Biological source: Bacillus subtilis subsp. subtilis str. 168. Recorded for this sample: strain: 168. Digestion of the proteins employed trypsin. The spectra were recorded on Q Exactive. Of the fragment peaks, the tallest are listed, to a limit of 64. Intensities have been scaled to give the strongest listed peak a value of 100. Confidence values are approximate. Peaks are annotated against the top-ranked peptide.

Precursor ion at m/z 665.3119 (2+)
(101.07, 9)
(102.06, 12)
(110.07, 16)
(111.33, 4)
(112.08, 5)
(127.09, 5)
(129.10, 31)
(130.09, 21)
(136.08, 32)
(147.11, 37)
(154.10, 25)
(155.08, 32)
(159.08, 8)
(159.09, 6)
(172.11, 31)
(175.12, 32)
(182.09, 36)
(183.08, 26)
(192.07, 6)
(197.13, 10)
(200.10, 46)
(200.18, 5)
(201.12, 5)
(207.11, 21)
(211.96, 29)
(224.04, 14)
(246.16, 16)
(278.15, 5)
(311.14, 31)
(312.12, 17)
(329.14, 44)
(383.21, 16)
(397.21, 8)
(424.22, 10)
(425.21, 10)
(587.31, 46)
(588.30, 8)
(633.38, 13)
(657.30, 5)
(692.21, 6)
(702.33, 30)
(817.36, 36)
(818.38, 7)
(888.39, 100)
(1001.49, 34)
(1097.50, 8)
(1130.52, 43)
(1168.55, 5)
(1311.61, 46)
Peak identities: y1 +R at 175.12; y2 +A at 246.16; y3 +H at 383.21; y5 +GF at 587.31; y6 +D at 702.33; y7 +D at 817.36; y8 +A at 888.39; y9 +I at 1001.49; y10 +E at 1130.52; b2 +QA at 200.10; b3 +E at 329.14; b2-H2O at 182.09; b2-NH3 at 183.08; b3-H2O at 311.14; b3-NH3 at 312.12; b4-H2O at 424.22; b4-NH3 at 425.21; a1 at 101.07; a2 at 172.11; E immonium at 102.06; H immonium at 110.07
Assignment: QAEIADDGFHAR - 0.99
Theoretical neutral mass: 1328.6109 Da; Mass error: -1.3 ppm; Matched intensity: 61%; Precursor neutral mass: 1328.609 Da; Order not shown by the fragments: Q1-A2, G8-F9